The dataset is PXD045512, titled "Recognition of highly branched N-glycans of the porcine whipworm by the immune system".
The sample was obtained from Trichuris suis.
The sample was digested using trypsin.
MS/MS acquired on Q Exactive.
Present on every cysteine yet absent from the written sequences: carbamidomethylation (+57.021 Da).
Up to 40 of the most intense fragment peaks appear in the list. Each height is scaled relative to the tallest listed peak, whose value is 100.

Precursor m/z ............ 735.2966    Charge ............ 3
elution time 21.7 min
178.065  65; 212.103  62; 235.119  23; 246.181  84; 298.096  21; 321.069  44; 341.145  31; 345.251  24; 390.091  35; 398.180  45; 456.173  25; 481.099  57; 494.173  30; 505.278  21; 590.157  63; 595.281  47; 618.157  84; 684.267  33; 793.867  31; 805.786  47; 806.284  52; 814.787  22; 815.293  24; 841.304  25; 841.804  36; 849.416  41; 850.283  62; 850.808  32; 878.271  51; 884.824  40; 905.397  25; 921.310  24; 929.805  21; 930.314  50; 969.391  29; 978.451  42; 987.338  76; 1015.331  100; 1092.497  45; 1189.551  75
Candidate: CCCHPYHPNEDGTACVVK
How sure: 0.99
Chemical formula: C89H134N28O30S4
Intensity explained: 79%
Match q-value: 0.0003
Residues the ladder does not order: P5-Y6, D11-T13, V17-K18
Fragment ions: int. PN = 212.103, int. HP = 235.119, y2 = 246.181, int. CH = 298.096, b2 = 321.069, int. PNE = 341.145, y3 = 345.251, int. HPY = 398.180, int. PNED = 456.173, b3 = 481.099, y4 = 505.278, y11^2 = 595.281, b4 = 618.157, y14^2 = 793.867, b13-H2O^2 = 805.786, b13-H2O^2 M+1 = 806.284, b13^2 = 814.787, b13^2 M+1 = 815.293, b14-H2O^2 = 841.304, b14-H2O^2 M+1 = 841.804, y8 = 849.416, a6 = 850.283, b6 = 878.271, b15-H2O^2 = 921.310, b15^2 = 930.314, y9 = 978.451, a7 = 987.338, b7 = 1015.331, y10 = 1092.497, y11 = 1189.551